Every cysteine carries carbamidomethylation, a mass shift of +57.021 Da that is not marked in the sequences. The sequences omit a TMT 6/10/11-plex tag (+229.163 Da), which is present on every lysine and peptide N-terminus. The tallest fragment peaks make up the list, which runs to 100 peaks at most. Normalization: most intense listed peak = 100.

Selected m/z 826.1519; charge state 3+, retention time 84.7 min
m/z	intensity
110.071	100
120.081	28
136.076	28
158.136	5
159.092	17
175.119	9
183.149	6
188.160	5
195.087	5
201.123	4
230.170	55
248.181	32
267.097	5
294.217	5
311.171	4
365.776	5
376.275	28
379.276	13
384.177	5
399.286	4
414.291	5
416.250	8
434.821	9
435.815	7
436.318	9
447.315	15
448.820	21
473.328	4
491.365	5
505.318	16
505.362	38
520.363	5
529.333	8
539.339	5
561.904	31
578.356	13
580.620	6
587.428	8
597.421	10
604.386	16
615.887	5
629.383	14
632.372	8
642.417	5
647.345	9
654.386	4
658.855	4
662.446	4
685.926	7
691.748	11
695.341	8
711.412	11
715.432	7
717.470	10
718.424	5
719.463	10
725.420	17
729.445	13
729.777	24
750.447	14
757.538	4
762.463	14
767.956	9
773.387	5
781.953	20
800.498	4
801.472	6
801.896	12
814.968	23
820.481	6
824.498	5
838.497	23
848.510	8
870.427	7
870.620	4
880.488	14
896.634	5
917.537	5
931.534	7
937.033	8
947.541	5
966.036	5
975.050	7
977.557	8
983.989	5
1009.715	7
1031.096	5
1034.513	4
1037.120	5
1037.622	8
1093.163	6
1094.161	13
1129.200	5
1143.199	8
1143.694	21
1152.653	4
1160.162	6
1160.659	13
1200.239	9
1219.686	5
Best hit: WLIKEELEEMLVEK
Certainty: 0.99
Modified residues: only the fixed ones
Calculated monoisotopic mass: 2475.4267 Da
Precursor mass error: +2.9 ppm
Cleavages seen: 11 of 13
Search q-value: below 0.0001
Protein: Small ribosomal subunit protein uS9m (Mrps9, Q9D7N3)
Protein positions: 193-206
Protein's organism: Mus musculus
Measured neutral mass: 2475.434 Da
Ions assigned: 159.092 imm. W; 230.170 cleaved tag; 376.275 y(1); 416.250 b(1); 505.318 y(2); 529.333 b(2); 604.386 y(3); 629.383 b(6)^2; 642.417 b(3); 685.926 b(7)^2; 717.470 y(4); 750.447 b(8)^2; 814.968 b(9)^2; 820.481 p-NH3^3; 848.510 y(5); 880.488 b(10)^2; 937.033 b(11)^2; 966.036 y(12)-NH3^2; 977.557 y(6); 1031.096 y(13)^2; 1219.686 y(8)

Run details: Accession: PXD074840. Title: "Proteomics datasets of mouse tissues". Sample origin: Mus musculus. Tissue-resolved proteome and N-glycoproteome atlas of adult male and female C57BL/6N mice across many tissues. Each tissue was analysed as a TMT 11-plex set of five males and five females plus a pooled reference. Sample conditions: strain: C57BL/6N; sex: male and female mixed in TMT set. The enzyme used for digestion was trypsin. Acquisition details: instrument Orbitrap Exploris 240, fragmentation HCD.